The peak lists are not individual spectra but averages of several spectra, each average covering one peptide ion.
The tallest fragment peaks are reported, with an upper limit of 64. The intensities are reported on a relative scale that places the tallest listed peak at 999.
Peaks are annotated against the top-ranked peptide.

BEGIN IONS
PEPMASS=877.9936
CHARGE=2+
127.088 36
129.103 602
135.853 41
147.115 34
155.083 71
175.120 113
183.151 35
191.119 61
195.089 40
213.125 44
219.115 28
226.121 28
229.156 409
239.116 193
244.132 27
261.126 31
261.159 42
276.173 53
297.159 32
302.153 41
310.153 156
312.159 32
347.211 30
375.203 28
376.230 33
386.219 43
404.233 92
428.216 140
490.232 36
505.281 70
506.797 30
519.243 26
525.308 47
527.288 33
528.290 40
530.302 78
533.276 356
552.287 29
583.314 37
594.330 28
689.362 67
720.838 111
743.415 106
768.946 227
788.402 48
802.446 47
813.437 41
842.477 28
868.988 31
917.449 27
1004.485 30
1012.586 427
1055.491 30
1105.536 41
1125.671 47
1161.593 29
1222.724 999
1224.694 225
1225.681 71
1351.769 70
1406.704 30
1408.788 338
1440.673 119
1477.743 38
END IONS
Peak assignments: 175.120 is y1, 191.119 is a2, 219.115 is b2, 276.173 is internal FK, 347.211 is b3, 375.203 is y3, 386.219 is b4-H2O, 404.233 is b4, 428.216 is internal QVAE, 505.281 is a5, 506.797 is y9(2+), 525.308 is b10-NH3(2+), 533.276 is b5, 689.362 is y6, 743.415 is b7, 768.946 is y14(2+), 802.446 is y7, 842.477 is y15(2+), 868.988 is parent-H2O(2+), 1012.586 is y9, 1125.671 is y10, 1222.724 is y11, 1351.769 is y12, 1408.788 is y13
Call: AFKGEPLPLLSQVAER
Confidence in the match: firm
Formula: C80H131N21O23
Calculated monoisotopic mass: 1753.9727 Da
Explained intensity: 53%
Bond coverage: 11 of 15
Stretches of unproven order: P8-L9, S11-V13, A14-E15

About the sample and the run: organism=Escherichia coli. Ions fragmented via HCD.